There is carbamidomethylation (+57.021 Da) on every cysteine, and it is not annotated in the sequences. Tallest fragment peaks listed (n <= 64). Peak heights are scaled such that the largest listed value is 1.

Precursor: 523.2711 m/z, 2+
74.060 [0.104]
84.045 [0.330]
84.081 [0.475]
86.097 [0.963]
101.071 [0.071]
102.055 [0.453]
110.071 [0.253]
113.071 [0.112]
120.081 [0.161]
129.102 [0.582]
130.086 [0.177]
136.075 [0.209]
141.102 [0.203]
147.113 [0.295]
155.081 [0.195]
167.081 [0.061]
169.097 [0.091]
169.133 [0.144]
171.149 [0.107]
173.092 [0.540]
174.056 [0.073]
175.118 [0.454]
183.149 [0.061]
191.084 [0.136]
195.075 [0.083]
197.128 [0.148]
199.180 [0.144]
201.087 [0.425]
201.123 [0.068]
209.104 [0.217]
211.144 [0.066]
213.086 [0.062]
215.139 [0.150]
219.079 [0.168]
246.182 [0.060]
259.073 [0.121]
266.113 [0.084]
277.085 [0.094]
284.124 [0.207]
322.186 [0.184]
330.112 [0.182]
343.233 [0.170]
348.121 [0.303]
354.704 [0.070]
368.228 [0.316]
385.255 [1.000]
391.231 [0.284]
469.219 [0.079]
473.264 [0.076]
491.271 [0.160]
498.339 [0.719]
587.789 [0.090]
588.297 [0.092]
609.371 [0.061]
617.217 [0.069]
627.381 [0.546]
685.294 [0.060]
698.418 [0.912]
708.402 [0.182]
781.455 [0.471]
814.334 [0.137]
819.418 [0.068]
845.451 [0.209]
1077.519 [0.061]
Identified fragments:
- 175.118: y1
- 385.255: y3
- 498.339: y4
- 627.381: y5
- 698.418: y6
- 845.451: y7
- 201.087: b2
- 348.121: b3
- 368.228: y3-NH3
- 609.371: y5-H2O
- 781.455: y7-CH4SO
- 284.124: b3-CH4SO
- 330.112: b3-H2O
- 173.092: a2
- 491.271: precursor-CH4SO++
- 183.149: internal IP-CO
- 191.084: internal M(ox)A-CO
- 211.144: internal IP
- 219.079: internal M(ox)A
- 259.073: internal EM(ox)-H2O
- 277.085: internal EM(ox)
- 84.045: imm E-H2O
- 86.097: imm L/I
- 102.055: imm E
Call: AEM(ox)AEIPLR
How sure: secure
Modified residues: oxidation on M3
Formula: C44H76N12O15S
Error: +0.3 ppm
Cleavages seen: 6 of 8
Neutral mass: 1044.528 Da
Order not shown by the fragments: A1-E2, P7-L8

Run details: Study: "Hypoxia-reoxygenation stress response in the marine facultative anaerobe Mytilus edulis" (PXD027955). The sample originates from Mytilus edulis. The sample: material: digestive gland mitochondria; extract: phosphoprotein enrichment; treatment: hypoxia-reoxygenation (10 min anoxia, 15 min reoxygenation). The digest was prepared with trypsin. Instrument = Q Exactive.